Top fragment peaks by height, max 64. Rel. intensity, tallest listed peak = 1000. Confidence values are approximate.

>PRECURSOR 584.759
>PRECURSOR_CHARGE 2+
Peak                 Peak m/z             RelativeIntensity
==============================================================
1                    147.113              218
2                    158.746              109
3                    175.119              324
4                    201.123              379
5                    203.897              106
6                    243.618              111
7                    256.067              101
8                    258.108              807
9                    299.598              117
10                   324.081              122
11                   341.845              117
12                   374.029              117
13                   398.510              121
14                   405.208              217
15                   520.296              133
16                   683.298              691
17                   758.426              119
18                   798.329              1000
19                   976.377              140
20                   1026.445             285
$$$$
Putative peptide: AADLDYDETR
Match confidence: 99%
Alternatives: none in contention
Modified residues: none
Calculated monoisotopic mass: 1167.5044 Da
Share of listed intensity explained: 65%
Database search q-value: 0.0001
Neutral mass: 1167.503 Da
Annotation:
175.119  y1
258.108  b3
405.208  y3
683.298  y5
798.329  y6
976.377  b9-H2O
1026.445  y8

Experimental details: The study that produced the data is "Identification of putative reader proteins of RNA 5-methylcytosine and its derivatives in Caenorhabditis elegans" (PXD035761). Derived from Caenorhabditis elegans. Sample details: material: whole worm lysate, RNA bait pulldown; time: gravid adult; medium: NGM plates with E. coli HB101. Proteolysis was carried out with trypsin. The instrument was Q Exactive. Where isotope peaks gave a fragment's charge, it was converted to its singly charged m/z.